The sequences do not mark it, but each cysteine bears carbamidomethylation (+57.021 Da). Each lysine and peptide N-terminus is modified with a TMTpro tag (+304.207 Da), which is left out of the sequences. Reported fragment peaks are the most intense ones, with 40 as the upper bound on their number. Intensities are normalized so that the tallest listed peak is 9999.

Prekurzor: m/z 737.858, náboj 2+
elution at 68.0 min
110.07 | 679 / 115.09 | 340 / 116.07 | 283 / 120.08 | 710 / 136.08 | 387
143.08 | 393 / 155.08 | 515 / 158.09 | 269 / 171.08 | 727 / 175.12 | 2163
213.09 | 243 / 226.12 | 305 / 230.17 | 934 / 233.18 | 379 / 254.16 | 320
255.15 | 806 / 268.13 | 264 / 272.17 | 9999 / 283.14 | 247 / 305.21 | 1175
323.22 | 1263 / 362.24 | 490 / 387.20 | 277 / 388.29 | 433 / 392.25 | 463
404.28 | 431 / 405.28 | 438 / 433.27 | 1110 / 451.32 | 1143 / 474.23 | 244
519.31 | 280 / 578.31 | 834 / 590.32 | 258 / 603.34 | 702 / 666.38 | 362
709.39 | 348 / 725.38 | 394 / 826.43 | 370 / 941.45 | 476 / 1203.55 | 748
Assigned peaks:
- y1+, 175.12
- y2+, 272.17
- y3+, 387.20
- b1+, 392.25
- b3+, 578.31
- b4+, 725.38
- b5+, 826.43
- b6+, 941.45
- b8+, 1203.55
- y1-NH3+, 158.09
- y2-H2O+, 254.16
- y2-NH3+, 255.15
- DP internal, 213.09
- imm F, 120.08
- whole tag, 305.21
Candidate: SADFTN(deam)FDPR, very high, 99%
Modifications: deamidation on N6 | Elemental formula: C59[13C]7H96N14[15N]2O22 | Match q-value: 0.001 | Protein: Carbonic anhydrase 2 (CA2, P00918) | Protein positions: 172-181 | Taxon: Homo sapiens | Neutral mass: 1473.701 Da

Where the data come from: The specimen is from Homo sapiens. Protease for the digest: trypsin. For these measurements the instrument was Orbitrap Exploris 480 and fragmentation was done by HCD.